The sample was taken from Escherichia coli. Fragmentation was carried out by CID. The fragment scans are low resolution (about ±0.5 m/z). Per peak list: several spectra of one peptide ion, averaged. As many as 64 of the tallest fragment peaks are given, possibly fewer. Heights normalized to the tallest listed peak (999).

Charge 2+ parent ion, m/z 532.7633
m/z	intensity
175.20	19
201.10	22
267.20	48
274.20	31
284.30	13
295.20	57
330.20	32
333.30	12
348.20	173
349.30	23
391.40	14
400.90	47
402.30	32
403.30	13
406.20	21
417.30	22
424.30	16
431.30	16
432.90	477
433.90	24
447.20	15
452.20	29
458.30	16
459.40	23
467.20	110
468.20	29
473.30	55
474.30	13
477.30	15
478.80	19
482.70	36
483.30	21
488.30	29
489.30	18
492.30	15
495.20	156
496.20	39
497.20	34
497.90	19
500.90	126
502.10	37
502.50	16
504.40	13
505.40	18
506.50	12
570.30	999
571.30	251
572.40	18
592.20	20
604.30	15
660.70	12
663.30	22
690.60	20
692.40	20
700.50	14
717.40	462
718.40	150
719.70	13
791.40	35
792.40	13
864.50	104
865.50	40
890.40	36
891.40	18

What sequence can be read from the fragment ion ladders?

For the precursor at m/z 532.7633 in charge state 2+, the neutral mass is 1063.512 Da.

With water plus a proton (19.018) as the starting point, the y ladder from the C-terminus reads:
y2 274.20: +255.18 = a gap that could be R + V
y3 402.30: +128.10 = K/Q
y4 473.30: +71.00 = A
y5 570.30: +97.00 = P
y6 717.40: +147.10 = F
y7 864.50: +147.10 = possibly F, or M(+15.99)
MH+ minus the last y ion: 200.02 = a gap that could be A + E, or C + P, or L/I + S, or T + V

Start at 1.007 (a proton) and follow the b series from the N-terminus:
b2 201.10: +200.09 = a gap that could be A + E, or C + P, or L/I + S, or T + V
b3 348.20: +147.10 = possibly F, or M(+15.99)
b4 495.20: +147.00 = F
b6 663.30: +168.10 = a gap that could be A + P
b7 791.40: +128.10 = K/Q
b8 890.40: +99.00 = V
Between the last b ion and the whole peptide (MH+ - H2O): 156.11 = R

From these steps alone: [200.09][147.10]FPA(K/Q)VR.

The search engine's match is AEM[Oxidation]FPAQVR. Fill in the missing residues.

200.09: AE, 200.080 by calculation
147.10: M[Oxidation], 147.035 by calculation
Total: 1063.512 Da calculated, 1063.512 Da from the precursor.

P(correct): 99%
Annotation: b_2 at 201.10; y_2 at 274.20; b_3-H2O at 330.20; b_3 at 348.20; y_3 at 402.30; y_7^2 at 432.90; a_4 at 467.20; y_4 at 473.30; y_4 iso1 at 474.30; b_4 at 495.20; b_4 iso1 at 496.20; y_5 at 570.30; y_5 iso1 at 571.30; b_6 at 663.30; y_6 at 717.40; y_6 iso1 at 718.40; b_7 at 791.40; b_7 iso1 at 792.40; y_7 at 864.50; y_7 iso1 at 865.50; b_8 at 890.40; b_8 iso1 at 891.40